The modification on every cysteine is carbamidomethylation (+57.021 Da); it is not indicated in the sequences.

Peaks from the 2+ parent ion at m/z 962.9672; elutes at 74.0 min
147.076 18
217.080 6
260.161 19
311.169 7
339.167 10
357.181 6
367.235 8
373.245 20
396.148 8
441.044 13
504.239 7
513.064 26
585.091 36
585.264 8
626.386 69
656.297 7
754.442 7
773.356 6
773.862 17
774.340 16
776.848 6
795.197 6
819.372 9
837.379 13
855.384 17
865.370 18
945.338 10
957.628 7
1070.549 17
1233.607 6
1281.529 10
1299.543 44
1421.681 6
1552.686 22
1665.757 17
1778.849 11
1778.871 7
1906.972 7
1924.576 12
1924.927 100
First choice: EQVFSTYSDNQPGVLIQ
Confidence: very high, 99%
Runners-up: nothing close
Modified residues: none
Formula: C85H129N21O30
Precursor error: -0.8 ppm
Share of listed intensity explained: 65%
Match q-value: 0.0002
Termini: one end was not made by the enzyme
Identified fragments: [(147.076, "y1"), (260.161, "y2"), (339.167, "b3-H2O"), (357.181, "b3"), (367.235, "PGVL internal"), (373.245, "y3"), (504.239, "b4"), (626.386, "y6"), (754.442, "y7"), (837.379, "b7-H2O"), (855.384, "b7"), (1070.549, "y10"), (1233.607, "y11"), (1281.529, "b11-H2O"), (1299.543, "b11"), (1421.681, "y13"), (1552.686, "b14"), (1665.757, "b15"), (1778.849, "b16"), (1924.927, "precursor")]

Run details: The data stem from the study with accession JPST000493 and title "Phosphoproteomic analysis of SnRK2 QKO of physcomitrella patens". Phosphopeptide analysis by LC-MS/MS on a TripleTOF 5600; identification with Mascot and label-free quantification with Skyline. Recorded for this sample: organism: Physcomitrella patens. The enzyme used for digestion was trypsin. Recorded on TripleTOF 5600.